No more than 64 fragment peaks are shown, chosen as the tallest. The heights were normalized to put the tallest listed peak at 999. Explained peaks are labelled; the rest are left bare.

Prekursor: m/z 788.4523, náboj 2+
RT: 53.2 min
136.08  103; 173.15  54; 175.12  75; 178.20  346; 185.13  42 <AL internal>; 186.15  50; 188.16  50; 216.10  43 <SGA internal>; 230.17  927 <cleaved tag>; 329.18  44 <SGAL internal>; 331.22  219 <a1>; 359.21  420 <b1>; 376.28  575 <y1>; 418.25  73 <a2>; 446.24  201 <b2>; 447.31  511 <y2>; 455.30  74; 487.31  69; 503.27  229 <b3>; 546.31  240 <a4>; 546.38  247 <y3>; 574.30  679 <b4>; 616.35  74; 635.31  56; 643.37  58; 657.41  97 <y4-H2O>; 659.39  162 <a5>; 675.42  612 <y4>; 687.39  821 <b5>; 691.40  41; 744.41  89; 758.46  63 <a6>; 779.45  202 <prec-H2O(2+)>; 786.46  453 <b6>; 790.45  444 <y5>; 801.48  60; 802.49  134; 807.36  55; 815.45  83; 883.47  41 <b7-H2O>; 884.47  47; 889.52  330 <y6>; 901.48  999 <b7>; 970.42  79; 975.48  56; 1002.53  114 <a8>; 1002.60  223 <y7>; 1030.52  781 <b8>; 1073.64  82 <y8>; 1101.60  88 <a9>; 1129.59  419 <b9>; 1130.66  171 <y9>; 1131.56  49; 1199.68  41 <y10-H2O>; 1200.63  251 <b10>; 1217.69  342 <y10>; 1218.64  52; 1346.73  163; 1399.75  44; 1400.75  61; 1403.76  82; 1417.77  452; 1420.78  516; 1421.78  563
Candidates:
1. (tmt)-ESGALVDEVAK(tmt)	firm, 99%
PTMs: a TMT 6/10/11-plex tag on the N-terminus and a TMT 6/10/11-plex tag on K11; Matched intensity: 75%; Backbone bonds with an ion: 10 of 10; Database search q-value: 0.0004; Source protein: Methionine aminopeptidase 2 (Metap2, O08663); Residues: 59-69; Residues whose order the peaks leave open: none

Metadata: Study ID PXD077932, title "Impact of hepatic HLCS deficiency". The biological material was derived from Mus musculus. Sample conditions: run type: fraction series; material: liver; genotype: Hlcs floxed; time: 24 h fasted; tmt mix: eGFP-injected control and iCre-injected Hlcs liver knockout; fraction: 19. enzyme=trypsin. The peptide ions were fragmented by HCD; the mass spectrometer was Orbitrap Fusion Lumos.